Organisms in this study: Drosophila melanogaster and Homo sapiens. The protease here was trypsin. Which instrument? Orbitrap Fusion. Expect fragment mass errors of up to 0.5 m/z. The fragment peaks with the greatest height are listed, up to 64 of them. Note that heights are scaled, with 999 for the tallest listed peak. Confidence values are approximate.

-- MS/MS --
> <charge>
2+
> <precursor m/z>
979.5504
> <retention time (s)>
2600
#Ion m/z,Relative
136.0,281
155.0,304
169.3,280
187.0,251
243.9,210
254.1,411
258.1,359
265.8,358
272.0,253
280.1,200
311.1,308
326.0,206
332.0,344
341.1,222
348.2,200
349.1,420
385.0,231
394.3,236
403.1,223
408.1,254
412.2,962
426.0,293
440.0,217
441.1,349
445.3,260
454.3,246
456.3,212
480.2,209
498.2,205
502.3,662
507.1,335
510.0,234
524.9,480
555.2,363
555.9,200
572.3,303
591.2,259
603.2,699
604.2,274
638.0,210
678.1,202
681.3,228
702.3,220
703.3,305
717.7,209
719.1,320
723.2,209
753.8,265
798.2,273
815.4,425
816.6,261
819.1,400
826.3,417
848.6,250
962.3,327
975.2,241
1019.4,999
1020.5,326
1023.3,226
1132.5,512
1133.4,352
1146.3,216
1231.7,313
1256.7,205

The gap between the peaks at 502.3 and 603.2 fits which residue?
The two peaks differ by 100.9; this matches threonine (T), residue mass 101.0.

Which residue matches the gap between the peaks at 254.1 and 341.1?
The two peaks differ by 87.0; this matches serine (S), residue mass 87.0.

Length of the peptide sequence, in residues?
The peptide is 20 residues long.

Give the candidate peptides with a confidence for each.
GPVSAISDVLGFLVTGLGQK - very high, 99%

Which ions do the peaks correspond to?
y10 1019.4, b5 412.2, y6 603.2, y5 502.3, y11 1132.5, y8 815.4, b9 826.3, b3 254.1, y11 13C 1133.4, y3 332.0, b6-H2O 507.1, y9 962.3, y10 13C 1020.5, y12 1231.7, b2 155.0, y6 13C 604.2, y8 13C 816.6, y4 445.3, b5-H2O 394.3, b4 341.1, y7 702.3, b13 1256.7